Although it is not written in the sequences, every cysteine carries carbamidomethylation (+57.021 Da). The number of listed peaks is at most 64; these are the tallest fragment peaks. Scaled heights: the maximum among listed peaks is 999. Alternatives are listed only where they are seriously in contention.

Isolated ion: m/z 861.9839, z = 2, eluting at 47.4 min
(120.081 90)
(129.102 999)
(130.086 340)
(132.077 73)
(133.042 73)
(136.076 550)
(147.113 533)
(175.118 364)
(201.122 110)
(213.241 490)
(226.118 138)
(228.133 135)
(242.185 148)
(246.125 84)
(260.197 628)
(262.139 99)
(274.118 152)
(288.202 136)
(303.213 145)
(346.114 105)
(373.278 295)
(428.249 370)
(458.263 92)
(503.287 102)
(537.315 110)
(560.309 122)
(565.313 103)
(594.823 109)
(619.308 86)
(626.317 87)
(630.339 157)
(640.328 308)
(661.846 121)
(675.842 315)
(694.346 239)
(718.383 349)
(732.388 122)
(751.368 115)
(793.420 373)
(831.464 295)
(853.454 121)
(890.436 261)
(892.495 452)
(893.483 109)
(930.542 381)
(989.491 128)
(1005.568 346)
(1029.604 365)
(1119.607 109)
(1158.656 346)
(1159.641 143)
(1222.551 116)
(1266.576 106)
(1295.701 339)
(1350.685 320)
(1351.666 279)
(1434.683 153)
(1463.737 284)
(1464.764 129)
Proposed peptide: KLADHEVVINCAILK, probability 0.99
Mods: only the fixed ones
Error: +2.0 ppm
Matched intensity: 65%
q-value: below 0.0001
Residues the ladder does not order: K1-L2, A3-D4
Peak assignments:
(120.081 90) "?"
(129.102 999) "y1-H2O"
(130.086 340) "y1-NH3"
(132.077 73) "?"
(133.042 73) "C(cam) immonium"
(136.076 550) "?"
(147.113 533) "y1"
(175.118 364) "?"
(201.122 110) "?"
(213.241 490) "?"
(226.118 138) "?"
(228.133 135) "internal IN"
(242.185 148) "b2"
(246.125 84) "?"
(260.197 628) "y2"
(262.139 99) "?"
(274.118 152) "?"
(288.202 136) "?"
(303.213 145) "?"
(346.114 105) "internal NCA"
(373.278 295) "y3"
(428.249 370) "b4"
(458.263 92) "?"
(503.287 102) "b9²⁺"
(537.315 110) "a5"
(560.309 122) "b10²⁺"
(565.313 103) "b5"
(594.823 109) "?"
(619.308 86) "?"
(626.317 87) "?"
(630.339 157) "?"
(640.328 308) "b11²⁺"
(661.846 121) "?"
(675.842 315) "b12²⁺"
(694.346 239) "b6"
(718.383 349) "y6"
(732.388 122) "b13²⁺"
(751.368 115) "?"
(793.420 373) "b7"
(831.464 295) "y7"
(853.454 121) "p-NH3²⁺"
(890.436 261) "?"
(892.495 452) "b8"
(893.483 109) "?"
(930.542 381) "y8"
(989.491 128) "?"
(1005.568 346) "b9"
(1029.604 365) "y9"
(1119.607 109) "b10"
(1158.656 346) "y10"
(1159.641 143) "?"
(1222.551 116) "?"
(1266.576 106) "?"
(1295.701 339) "y11"
(1350.685 320) "b12"
(1351.666 279) "?"
(1434.683 153) "?"
(1463.737 284) "?"
(1464.764 129) "y13-NH3"

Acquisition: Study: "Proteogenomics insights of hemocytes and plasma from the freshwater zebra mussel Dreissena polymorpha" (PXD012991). The sample is from Dreissena polymorpha. The digest was prepared with trypsin. The mass spectrometer was Q Exactive.